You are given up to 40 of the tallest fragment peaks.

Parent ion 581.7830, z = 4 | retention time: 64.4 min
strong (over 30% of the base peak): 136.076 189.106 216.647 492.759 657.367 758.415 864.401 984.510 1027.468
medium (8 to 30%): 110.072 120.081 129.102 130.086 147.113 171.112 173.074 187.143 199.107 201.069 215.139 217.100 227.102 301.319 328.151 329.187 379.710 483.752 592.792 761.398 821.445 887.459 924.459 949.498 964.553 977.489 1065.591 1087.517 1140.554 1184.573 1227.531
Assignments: 120.081 imm F; 129.102 y1-H2O; 130.086 y1-NH3; 136.076 imm Y; 147.113 y1; 171.112 int. TP-CO; 173.074 int. PC-CO; 189.106 a2; 199.107 int. TP; 201.069 int. PC; 217.100 b2; 227.102 int. PE; 328.151 int. PET; 329.187 y5++; 379.710 y6++; 483.752 y8-H2O++; 492.759 y8++; 592.792 y10++; 657.367 y5; 758.415 y6; 864.401 b8; 887.459 y7; 949.498 a9; 977.489 b9; 984.510 y8; 1087.517 y9; 1140.554 b10; 1184.573 y10
Possible peptides:
  ICEGFRASLYPCPETPQERK [99%]
Modified residues: none; Molecular formula: C101H158N28O31S2; Theoretical neutral mass: 2323.1089 Da; Share of listed intensity explained: 79%; Protein match: V-type proton ATPase 116 kDa subunit a 1 (Atp6v0a1, Q9Z1G4); Protein positions: 243-262; Taxon: Mus musculus; Observed mass: 2323.103 Da; Residues the ladder does not order: I1-C2, E3-S8, P16-R19

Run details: Biological source: Mus musculus. Sample conditions: strain: C57BL/10J; extract: SDS lysate, MED FASP LysC and trypsin digest. Enzyme used for proteolysis: trypsin. MS instrument: Q Exactive HF | fragmentation: HCD.